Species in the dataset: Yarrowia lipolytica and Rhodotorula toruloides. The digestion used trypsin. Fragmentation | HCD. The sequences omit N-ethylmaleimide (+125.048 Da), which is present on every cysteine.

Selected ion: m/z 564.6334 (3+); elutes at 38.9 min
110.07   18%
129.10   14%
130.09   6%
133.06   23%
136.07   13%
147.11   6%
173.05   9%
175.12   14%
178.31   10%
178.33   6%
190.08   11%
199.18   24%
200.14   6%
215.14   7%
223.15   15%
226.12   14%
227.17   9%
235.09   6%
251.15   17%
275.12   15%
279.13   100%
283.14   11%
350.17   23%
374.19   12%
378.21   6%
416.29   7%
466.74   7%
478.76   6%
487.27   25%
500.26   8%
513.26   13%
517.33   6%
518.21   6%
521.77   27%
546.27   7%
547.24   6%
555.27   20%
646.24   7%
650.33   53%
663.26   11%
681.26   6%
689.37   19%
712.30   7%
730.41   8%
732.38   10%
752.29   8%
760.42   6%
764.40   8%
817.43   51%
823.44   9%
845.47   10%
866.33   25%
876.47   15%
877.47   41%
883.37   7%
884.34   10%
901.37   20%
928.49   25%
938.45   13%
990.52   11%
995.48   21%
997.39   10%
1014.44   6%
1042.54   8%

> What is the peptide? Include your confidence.
HHVIYPQGAGDLSAVK
Match probability: 0.99

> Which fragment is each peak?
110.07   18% imm(H)
129.10   14% y1-H2O
130.09   6% y1-NH3
133.06   23% ?
136.07   13% imm(Y)
147.11   6% y1
173.05   9% ?
175.12   14% ?
178.31   10% ?
178.33   6% ?
190.08   11% ?
199.18   24% ?
200.14   6% ?
215.14   7% ?
223.15   15% ?
226.12   14% ?
227.17   9% ?
235.09   6% ?
251.15   17% ?
275.12   15% b2
279.13   100% ?
283.14   11% int PQG
350.17   23% ?
374.19   12% b3
378.21   6% ?
416.29   7% ?
466.74   7% b8++
478.76   6% ?
487.27   25% b4
500.26   8% ?
513.26   13% y11-NH3++
517.33   6% y5
518.21   6% ?
521.77   27% y11++
546.27   7% ?
547.24   6% ?
555.27   20% ?
646.24   7% ?
650.33   53% b5
663.26   11% ?
681.26   6% ?
689.37   19% y7
712.30   7% ?
730.41   8% ?
732.38   10% ?
752.29   8% ?
760.42   6% y8
764.40   8% ?
817.43   51% y9
823.44   9% ?
845.47   10% ?
866.33   25% ?
876.47   15% ?
877.47   41% ?
883.37   7% ?
884.34   10% ?
901.37   20% ?
928.49   25% ?
938.45   13% ?
990.52   11% ?
995.48   21% ?
997.39   10% ?
1014.44   6% ?
1042.54   8% y11

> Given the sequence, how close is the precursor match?
The error is -0.4 ppm, given a calculated m/z of 564.6336.